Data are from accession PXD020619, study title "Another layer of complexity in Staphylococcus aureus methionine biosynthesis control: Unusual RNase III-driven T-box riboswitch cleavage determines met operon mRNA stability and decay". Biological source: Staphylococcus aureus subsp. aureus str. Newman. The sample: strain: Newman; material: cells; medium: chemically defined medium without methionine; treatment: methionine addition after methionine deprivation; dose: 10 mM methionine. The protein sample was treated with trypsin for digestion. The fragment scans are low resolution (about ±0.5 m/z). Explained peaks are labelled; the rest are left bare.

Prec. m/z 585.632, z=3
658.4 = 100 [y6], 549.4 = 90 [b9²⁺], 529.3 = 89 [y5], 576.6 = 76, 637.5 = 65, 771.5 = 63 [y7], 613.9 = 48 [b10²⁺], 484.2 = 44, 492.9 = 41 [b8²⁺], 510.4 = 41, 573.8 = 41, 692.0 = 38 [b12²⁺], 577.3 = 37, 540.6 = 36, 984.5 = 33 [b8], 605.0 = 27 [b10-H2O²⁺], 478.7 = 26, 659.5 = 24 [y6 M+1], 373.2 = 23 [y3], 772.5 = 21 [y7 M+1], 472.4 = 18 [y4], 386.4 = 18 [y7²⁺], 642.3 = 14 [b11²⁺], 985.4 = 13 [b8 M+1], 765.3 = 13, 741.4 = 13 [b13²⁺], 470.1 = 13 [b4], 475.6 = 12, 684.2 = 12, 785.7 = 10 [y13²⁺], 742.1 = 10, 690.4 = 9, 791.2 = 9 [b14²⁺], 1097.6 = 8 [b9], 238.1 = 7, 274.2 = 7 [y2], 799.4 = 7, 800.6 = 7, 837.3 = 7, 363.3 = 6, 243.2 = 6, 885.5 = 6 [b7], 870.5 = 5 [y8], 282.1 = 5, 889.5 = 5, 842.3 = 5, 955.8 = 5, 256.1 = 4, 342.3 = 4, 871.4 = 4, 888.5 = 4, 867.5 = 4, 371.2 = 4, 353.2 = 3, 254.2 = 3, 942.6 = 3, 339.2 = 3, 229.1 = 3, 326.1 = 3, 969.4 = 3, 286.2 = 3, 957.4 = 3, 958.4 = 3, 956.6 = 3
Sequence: GQFHEND(+57.02)VIEGVVVR 0.30; else (+57.02)-GQFHENDVIEGVVVR 0.20; else GQFHE(+57.02)NDVIEGVVVR 0.10; else GQFH(+57.02)ENDVIEGVVVR 0.10
Observed mass: 1753.874 Da